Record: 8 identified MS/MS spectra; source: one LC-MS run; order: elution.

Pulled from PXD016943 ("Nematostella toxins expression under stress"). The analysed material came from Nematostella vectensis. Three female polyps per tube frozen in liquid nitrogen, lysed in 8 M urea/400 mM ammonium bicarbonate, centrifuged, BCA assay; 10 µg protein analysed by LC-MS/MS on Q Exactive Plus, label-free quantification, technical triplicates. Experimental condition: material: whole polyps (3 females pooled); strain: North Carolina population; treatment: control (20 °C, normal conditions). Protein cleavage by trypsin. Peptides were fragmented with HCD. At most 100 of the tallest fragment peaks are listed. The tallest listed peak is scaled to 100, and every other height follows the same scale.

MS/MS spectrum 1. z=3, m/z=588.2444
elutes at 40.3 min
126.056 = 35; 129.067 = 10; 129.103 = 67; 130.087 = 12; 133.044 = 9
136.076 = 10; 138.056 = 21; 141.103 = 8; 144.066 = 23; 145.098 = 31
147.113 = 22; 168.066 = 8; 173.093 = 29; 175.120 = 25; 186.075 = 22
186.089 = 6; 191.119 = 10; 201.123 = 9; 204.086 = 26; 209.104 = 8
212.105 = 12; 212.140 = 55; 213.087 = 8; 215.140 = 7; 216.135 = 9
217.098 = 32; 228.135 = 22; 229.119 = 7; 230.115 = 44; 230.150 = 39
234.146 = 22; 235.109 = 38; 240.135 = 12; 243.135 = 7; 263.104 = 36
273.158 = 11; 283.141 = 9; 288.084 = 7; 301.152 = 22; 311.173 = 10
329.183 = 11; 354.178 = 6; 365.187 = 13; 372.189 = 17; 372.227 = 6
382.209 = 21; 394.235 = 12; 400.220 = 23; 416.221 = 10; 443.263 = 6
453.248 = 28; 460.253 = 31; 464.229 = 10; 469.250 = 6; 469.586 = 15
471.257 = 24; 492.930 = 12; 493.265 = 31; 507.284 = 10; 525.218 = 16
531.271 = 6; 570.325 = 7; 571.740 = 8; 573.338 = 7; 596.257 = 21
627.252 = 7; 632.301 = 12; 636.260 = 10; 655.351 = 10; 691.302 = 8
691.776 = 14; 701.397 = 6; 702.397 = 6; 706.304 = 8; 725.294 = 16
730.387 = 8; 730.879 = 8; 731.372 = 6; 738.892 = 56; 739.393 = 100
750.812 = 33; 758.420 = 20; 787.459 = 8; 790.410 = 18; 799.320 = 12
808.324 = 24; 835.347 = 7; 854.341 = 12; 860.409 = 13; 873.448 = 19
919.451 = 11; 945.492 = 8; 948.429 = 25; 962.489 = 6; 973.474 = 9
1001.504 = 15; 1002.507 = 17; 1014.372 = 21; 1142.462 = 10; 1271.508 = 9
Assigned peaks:
129.10  y1-H2O+
130.09  y1-NH3+
133.04  imm C(cam)
147.11  y1+
216.14  y2-H2O+
234.15  y2+
235.11  a2+
263.10  b2+
365.19  y3+
525.22  y4+
571.74  y9++
596.26  y5+
627.25  y10-H2O++
636.26  y10++
691.78  y11-NH3++
725.29  y6+
750.81  y12++
799.32  y13-H2O++
808.32  y13++
854.34  y7+
1014.37  y8+
1142.46  y9+
1271.51  y10+
ID: FDTQEKC[Carbamidomethyl]EEAC[Carbamidomethyl]MSK (0.99)
Precursor mass error: +6.0 ppm; Intensity explained: 25%; Organism: Nematostella vectensis

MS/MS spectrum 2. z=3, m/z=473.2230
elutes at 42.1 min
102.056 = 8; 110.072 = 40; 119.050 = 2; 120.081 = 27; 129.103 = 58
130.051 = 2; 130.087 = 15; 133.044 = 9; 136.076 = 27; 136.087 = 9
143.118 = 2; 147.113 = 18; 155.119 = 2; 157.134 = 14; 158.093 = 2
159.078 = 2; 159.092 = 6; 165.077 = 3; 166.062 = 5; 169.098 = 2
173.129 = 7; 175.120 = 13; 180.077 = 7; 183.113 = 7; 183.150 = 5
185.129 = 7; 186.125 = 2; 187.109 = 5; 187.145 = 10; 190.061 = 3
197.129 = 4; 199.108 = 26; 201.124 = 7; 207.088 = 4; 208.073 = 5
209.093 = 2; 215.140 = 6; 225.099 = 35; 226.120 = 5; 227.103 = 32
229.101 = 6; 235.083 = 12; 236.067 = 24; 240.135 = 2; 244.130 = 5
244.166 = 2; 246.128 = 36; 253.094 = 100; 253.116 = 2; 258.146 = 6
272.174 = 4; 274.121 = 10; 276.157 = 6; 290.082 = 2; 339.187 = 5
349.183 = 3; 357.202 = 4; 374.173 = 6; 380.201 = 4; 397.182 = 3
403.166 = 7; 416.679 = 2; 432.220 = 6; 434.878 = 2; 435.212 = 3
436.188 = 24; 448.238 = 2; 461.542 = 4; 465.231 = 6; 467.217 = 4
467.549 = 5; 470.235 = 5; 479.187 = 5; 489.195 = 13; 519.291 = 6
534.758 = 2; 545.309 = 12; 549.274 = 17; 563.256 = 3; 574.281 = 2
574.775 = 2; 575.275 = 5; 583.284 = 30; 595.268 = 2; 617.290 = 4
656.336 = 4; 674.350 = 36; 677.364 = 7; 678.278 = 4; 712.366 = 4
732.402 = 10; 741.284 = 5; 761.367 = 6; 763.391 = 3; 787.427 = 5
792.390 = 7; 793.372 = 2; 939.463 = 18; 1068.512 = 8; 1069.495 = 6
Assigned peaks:
102.06  imm E
110.07  imm H
120.08  imm F
129.10  y1-H2O+
130.09  y1-NH3+
133.04  imm C(cam)
147.11  y1+
199.11  internal PE-CO
209.09  internal PE-H2O
225.10  a2+
227.10  internal PE
235.08  b2-H2O+
244.13  internal DK
246.13  internal IC[Carbamidomethyl]-CO
253.09  b2+
258.15  y2-H2O+
274.12  internal IC[Carbamidomethyl]
276.16  y2+
290.08  internal C[Carbamidomethyl]E
339.19  y5++
374.17  internal PEF
403.17  internal IC[Carbamidomethyl]E
434.88  y10+++
435.21  y10+++ iso1
436.19  y3+
467.22  prec-H2O+++
467.55  prec-NH3+++
470.24  y7++
479.19  b4+
534.76  y8++
549.27  y4+
574.28  y9-H2O++
574.78  y9-NH3++
583.28  y9++
677.36  y5+
741.28  b6+
792.39  y6+
939.46  y7+
1068.51  y8+
ID: DHPEFDKIC[Carbamidomethyl]EK (0.99)
Precursor mass error: +9.0 ppm; Intensity explained: 62%

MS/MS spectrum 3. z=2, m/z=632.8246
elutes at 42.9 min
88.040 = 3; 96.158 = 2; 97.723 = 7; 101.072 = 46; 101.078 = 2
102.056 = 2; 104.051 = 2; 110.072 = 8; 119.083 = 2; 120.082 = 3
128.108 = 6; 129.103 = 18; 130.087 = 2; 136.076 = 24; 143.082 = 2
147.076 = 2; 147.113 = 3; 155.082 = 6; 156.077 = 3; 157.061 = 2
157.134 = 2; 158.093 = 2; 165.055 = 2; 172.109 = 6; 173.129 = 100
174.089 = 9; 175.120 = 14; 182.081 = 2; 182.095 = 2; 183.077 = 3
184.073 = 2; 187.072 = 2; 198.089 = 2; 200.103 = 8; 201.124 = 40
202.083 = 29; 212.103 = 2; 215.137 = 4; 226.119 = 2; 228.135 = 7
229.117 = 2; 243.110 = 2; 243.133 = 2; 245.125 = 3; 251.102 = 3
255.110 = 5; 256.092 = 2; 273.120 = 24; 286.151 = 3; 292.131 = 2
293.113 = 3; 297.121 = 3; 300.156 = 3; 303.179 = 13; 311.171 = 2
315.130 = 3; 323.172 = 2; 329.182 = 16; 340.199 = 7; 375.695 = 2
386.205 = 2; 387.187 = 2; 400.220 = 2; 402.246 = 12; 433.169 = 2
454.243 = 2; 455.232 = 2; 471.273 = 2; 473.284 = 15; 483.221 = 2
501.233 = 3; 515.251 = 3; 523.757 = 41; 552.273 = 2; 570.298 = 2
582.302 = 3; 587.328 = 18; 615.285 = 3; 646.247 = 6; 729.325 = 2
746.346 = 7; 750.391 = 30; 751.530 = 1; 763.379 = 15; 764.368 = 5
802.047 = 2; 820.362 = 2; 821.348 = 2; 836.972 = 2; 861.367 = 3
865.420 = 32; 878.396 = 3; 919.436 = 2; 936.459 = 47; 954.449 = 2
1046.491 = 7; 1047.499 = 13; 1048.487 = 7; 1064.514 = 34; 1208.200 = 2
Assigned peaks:
88.04  imm D
101.07  imm Q
136.08  imm Y
158.09  y1-NH3+
172.11  internal QA-CO
173.13  a2+
175.12  y1+
187.07  internal AD
200.10  internal QA
201.12  b2+
228.14  internal VQ
286.15  y2-NH3+
303.18  y2+
311.17  b3-H2O+
315.13  internal QAD
329.18  b3+
400.22  b4+
402.25  y3+
473.28  y4+
515.25  b5+
523.76  y9-H2O++
570.30  y5-NH3+
587.33  y5+
750.39  y6+
865.42  y7+
919.44  y8-NH3+
936.46  y8+
1064.51  y9+
ID: TVQADYNAVQR (0.99)
Precursor mass error: +11.0 ppm; Intensity explained: 64%; Organism: Nematostella vectensis

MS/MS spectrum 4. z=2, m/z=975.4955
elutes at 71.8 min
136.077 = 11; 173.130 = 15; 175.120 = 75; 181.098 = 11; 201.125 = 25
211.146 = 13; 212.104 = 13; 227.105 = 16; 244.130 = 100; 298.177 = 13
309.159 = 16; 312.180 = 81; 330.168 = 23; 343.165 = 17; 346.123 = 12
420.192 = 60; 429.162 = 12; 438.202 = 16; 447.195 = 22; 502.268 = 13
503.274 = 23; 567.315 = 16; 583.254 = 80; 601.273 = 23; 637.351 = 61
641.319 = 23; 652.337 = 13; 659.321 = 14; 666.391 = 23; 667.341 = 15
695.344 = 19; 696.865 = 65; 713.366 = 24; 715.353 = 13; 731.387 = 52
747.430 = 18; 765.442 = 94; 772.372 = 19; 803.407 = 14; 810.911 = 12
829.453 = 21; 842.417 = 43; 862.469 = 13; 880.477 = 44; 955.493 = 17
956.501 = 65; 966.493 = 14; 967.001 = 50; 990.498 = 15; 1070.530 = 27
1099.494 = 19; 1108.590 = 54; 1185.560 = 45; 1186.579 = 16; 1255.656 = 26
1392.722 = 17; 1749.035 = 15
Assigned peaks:
173.13  a2+
175.12  y1+
201.13  b2+
244.13  internal DK
312.18  y2+
330.17  b3+
637.35  y5+
695.34  b6+
696.87  y11++
747.43  y6-H2O+
765.44  y6+
810.91  y13++
842.42  b7+
862.47  y7-H2O+
880.48  y7+
955.49  b8+
966.49  prec-H2O++
967.00  prec-NH3++
1070.53  b9+
1108.59  y9+
1185.56  b10+
1255.66  y10+
1392.72  y11+
ID: TVELDHFLDDKPVEHR (0.99)
Precursor mass error: +6.2 ppm; Intensity explained: 56%; Organism: Nematostella vectensis

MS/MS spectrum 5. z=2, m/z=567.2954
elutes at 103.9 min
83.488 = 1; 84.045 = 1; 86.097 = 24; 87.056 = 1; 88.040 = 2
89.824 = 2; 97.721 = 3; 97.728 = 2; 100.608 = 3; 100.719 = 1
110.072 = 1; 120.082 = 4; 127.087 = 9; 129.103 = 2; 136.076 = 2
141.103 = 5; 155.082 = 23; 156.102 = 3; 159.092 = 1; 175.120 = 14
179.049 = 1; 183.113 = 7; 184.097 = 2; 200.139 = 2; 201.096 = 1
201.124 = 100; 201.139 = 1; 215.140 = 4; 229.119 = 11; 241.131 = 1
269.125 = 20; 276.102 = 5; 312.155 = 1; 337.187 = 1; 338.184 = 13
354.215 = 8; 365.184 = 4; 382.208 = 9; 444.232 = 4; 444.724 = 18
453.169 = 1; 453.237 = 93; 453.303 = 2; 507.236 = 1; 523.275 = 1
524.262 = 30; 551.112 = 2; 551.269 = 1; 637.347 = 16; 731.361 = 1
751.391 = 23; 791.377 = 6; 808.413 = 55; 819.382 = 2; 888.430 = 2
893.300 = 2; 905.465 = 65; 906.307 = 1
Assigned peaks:
86.10  imm L/I
87.06  imm N
88.04  a1+
127.09  internal PG-CO
136.08  imm Y
155.08  internal PG
159.09  imm W
175.12  y1+
201.12  a2+
229.12  b2+
269.13  internal PGN
338.18  y2+
365.18  b4-H2O+
382.21  internal LPGN
444.72  y7-NH3++
453.24  y7++
507.24  y3-NH3+
524.26  y3+
637.35  y4+
751.39  y5+
808.41  y6+
905.47  y7+
ID: DLPGNLWYR (0.99)
Precursor mass error: +8.6 ppm; Intensity explained: 86%

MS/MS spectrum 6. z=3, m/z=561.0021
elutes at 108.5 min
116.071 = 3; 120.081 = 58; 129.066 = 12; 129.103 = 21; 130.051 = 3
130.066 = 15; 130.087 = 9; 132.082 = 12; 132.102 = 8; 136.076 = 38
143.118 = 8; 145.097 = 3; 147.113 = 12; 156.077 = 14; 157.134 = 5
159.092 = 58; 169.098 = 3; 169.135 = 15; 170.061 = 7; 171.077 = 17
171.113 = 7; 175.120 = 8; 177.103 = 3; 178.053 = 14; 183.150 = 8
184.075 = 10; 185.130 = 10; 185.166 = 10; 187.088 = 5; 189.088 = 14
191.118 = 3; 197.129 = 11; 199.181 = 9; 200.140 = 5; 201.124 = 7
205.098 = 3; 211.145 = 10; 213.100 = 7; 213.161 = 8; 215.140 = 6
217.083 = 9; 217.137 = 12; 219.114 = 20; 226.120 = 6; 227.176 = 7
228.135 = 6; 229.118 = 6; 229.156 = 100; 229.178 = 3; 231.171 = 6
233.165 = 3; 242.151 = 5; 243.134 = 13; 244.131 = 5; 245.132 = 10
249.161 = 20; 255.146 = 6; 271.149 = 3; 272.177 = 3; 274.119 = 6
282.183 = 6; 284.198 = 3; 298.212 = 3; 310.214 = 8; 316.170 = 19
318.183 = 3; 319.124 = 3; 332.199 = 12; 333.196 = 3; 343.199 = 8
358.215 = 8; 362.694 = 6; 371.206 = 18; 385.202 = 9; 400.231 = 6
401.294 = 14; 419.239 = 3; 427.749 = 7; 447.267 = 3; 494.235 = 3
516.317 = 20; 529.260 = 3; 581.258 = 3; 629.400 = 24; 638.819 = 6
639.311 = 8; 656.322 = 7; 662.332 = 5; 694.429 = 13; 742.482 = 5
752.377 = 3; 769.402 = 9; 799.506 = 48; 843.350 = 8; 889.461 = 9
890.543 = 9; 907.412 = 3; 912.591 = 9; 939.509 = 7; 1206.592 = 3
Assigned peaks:
120.08  imm F
175.12  y1+
284.20  internal IIG
385.20  b6++
494.24  internal HENI
516.32  y4+
629.40  y5+
656.32  b5+
742.48  y6+
752.38  b6-NH3+
769.40  b6+
799.51  y7+
912.59  y8+
939.51  b8+
ID: FKHENIIGILDIIR (0.99)
Precursor mass error: +7.2 ppm; Intensity explained: 20%; Organism: Nematostella vectensis

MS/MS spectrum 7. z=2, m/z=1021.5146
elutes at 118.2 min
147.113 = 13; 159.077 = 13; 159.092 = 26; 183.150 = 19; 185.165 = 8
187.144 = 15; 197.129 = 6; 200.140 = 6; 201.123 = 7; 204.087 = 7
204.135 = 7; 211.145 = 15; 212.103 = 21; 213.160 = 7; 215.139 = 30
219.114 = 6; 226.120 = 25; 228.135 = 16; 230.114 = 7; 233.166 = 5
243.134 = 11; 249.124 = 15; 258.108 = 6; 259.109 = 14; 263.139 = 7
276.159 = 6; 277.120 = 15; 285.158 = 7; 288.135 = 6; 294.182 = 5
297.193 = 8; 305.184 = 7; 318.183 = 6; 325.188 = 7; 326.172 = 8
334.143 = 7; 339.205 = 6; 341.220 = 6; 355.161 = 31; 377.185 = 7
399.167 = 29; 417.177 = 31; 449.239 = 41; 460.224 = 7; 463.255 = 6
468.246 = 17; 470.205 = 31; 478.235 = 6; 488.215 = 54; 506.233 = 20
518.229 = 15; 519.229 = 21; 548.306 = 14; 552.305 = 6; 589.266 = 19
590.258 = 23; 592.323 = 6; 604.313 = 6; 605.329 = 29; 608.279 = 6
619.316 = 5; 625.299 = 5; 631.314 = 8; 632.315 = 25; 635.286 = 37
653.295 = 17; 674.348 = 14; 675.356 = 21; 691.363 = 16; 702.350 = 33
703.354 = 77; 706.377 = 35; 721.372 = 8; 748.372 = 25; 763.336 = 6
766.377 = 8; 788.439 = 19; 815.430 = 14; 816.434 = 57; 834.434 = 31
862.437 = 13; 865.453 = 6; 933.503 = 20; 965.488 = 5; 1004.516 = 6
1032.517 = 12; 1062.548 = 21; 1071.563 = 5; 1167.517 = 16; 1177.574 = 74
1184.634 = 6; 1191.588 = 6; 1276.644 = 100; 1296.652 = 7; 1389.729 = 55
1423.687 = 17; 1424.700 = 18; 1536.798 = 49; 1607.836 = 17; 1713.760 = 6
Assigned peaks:
147.11  y1+
159.08  internal GT
185.17  internal IV-CO
200.14  internal VQ-CO
204.14  y2+
212.10  internal QT-H2O
213.16  internal IV
219.11  internal AF
228.14  internal VQ
230.11  internal QT
249.12  a2+
259.11  b2-H2O+
277.12  b2+
305.18  y3+
334.14  b3+
377.19  internal FGTA
417.18  b4-H2O+
449.24  y5+
478.24  a5+
488.22  b5-H2O+
506.23  b5+
548.31  y6+
605.33  y7+
625.30  a6+
635.29  b6-H2O+
653.30  b6+
706.38  y8+
748.37  b7-H2O+
766.38  b7+
816.43  y9-H2O+
834.43  y9+
865.45  b8+
933.50  y10+
1062.55  y11+
1177.57  y12+
1276.64  y13+
1389.73  y14+
1536.80  y15+
1607.84  y16+
ID: EFGTAFIVDEVQTGVGSTGK (0.99)
Precursor mass error: +7.0 ppm; Intensity explained: 53%; Organism: Nematostella vectensis

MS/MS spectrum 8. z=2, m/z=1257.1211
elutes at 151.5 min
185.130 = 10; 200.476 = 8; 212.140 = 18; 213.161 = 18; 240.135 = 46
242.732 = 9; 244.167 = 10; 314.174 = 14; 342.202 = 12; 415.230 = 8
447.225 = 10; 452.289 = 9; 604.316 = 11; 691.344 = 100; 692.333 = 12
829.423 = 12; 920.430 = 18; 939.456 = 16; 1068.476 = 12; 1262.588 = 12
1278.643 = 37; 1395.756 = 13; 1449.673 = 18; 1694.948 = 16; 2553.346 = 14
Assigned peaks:
185.13  internal LA
213.16  b2+
314.17  internal LAE
447.23  y4+
691.34  y6+
939.46  y8+
1278.64  y11+
ID: LVLAEFDFEGNPLETFPFDQGK (0.90)
Precursor mass error: +4.6 ppm; Intensity explained: 44%; Organism: Nematostella vectensis